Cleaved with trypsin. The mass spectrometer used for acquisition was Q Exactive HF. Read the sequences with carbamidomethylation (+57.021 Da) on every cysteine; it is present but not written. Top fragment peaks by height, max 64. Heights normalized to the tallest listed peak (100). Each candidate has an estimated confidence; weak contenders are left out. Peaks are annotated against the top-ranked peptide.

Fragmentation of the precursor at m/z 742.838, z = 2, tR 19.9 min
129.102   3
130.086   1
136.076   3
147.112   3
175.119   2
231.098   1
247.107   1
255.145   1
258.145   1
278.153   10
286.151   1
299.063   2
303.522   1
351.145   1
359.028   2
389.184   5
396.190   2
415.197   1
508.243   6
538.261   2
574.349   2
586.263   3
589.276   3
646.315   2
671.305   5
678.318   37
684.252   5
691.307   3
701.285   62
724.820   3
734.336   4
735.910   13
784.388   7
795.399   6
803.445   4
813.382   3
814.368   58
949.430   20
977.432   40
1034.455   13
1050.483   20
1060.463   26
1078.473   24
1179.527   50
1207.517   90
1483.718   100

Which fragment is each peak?
y1 = 147.112, y2 = 278.153, y4 = 508.243, y5 = 671.305, y6 = 784.388, y11^2 = 678.318, b2 = 286.151, b3 = 415.197, b5 = 586.263, b6 = 701.285, b6^2 = 351.145, b7 = 814.368, b8 = 977.432, b9 = 1078.473, b10 = 1207.517, y1-18 = 129.102, y1-17 = 130.086, y3-18 = 389.184, b6-17 = 684.252, b9-18 = 1060.463, a8 = 949.430, a9 = 1050.483, a10 = 1179.527, internal TE = 231.098, imm Y = 136.076

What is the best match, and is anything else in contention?
[+27.9949]-TREGNDLYTEMK
Confidence: 0.85

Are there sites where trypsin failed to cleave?
No cut occurred after R2, so the count is 1.

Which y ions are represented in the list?
y1, y2, y4, y5, y6 and y11.

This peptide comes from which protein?
ATP synthase subunit beta, chloroplastic (atpB, P06541), residues 196 to 207; number of other genes with the same peptide: 7.

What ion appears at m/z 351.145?
Assignment for m/z 351.145: b6^2, i.e. the first 6 residues (TREGND), charge 2+.